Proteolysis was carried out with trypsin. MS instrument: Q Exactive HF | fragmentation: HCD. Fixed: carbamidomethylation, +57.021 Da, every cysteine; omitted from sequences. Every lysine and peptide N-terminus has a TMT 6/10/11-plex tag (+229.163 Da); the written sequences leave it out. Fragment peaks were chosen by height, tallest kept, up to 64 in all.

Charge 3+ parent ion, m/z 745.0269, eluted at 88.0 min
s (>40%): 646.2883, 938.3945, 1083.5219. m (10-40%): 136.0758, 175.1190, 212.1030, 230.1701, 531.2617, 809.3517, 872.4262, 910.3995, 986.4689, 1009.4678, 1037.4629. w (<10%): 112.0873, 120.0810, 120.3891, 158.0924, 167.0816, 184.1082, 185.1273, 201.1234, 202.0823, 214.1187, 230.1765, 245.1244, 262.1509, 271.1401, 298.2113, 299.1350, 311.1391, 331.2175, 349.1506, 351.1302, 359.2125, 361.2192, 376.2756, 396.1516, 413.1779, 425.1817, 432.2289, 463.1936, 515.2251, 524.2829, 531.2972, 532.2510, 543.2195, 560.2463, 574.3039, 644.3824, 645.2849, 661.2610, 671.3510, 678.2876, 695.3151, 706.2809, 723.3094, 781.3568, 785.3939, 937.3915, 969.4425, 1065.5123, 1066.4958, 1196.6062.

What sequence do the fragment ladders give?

Charge 3+ and m/z 745.0269 put the neutral mass of the precursor at 2232.059 Da.

y series, C-terminal end first, starting from the mass of water plus a proton (19.018):
y1 175.1190: +156.1012 = R
y2 262.1509: +87.0319 = S
y3 361.2192: +99.0683 = V
y4 524.2829: +163.0637 = Y
y5 671.3510: +147.0681 = F
y6 785.3939: +114.0429 = N
y7 872.4262: +87.0323 = S
y8 986.4689: +114.0427 = N
y9 1083.5219: +97.0530 = P
y10 1196.6062: +113.0843 = L/I
MH+ exceeds the last y ion by 1036.46, corresponding to an unresolved gap

Take a proton (1.007) as the start and read the b series from the N-terminus:
b1 359.2125: +358.2052 = E with the terminal +229.16
b3 531.2617: +172.0492 = a gap, perhaps D + G
b4 646.2883: +115.0266 = D
b5 809.3517: +163.0634 = Y
b6 938.3945: +129.0428 = E
b7 1037.4629: +99.0684 = V

So far the sequence reads E[172.0492]DYEVLPNSNFYVSR, with masses in place of the unread parts. Any L could be I.

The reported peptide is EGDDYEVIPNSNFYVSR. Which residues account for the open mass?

- GD: calculated 172.048, observed 172.0492
Calculated mass 2232.054 Da; observed 2232.059 Da.

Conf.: 0.99
Peak labels: b6 at 938.3945, b4 at 646.2883, y9 at 1083.5219, b5 at 809.3517, a6 at 910.3995, imm. Y at 136.0758, b7 at 1037.4629, b3 at 531.2617, y8 at 986.4689, tag ion at 230.1701, y7 at 872.4262, int. PN at 212.1030, y1 at 175.1190, a7 at 1009.4678, y4 at 524.2829, a5 at 781.3568, y5 at 671.3510, int. NS at 202.0823, y9-NH3 at 1066.4958, y2 at 262.1509, b1 at 359.2125, y6 at 785.3939, y8-NH3 at 969.4425, imm. F at 120.0810, y3 at 361.2192, int. PNS at 299.1350, y9-H2O at 1065.5123, y2-NH3 at 245.1244, int. PNSNF at 560.2463, int. SNF at 349.1506, int. PN-CO at 184.1082, int. PNSN at 413.1779, y1-NH3 at 158.0924, y10 at 1196.6062, int. NFY at 425.1817, int. FY at 311.1391, a1 at 331.2175, imm. R-NH3 at 112.0873, int. NSNF at 463.1936, int. PNSNFY at 723.3094